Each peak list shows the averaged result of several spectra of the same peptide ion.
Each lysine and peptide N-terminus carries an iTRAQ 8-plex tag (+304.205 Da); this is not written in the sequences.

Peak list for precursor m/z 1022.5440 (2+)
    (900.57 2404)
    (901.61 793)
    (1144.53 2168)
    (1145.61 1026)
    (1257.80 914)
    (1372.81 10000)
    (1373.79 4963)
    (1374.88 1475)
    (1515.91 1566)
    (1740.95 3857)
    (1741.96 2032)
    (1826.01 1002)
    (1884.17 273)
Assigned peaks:
1144.53  y10
900.57  b2
1257.80  b5
1372.81  b6
1740.95  b10
901.61  b2 isotope
1145.61  y10 isotope
1373.79  b6 isotope
1741.96  b10 isotope
Suggested sequence: KYDEIDAAPEER
Reliability: 0.90
PTMs: only the fixed ones; Elemental formula: C75[13C]14H142N22[15N]2O30; Monoisotopic mass: 2043.0734 Da; Source protein: Elongation factor Tu, chloroplastic (TUFA, P17745); Location: 113-124; Residues the ladder does not order: K1-Y2, D3-I5, A7-E10, E11-R12

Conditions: The sample analysed here came from Arabidopsis thaliana. Acquired with CID fragmentation. MS2 resolution: low (0.5 m/z tolerance).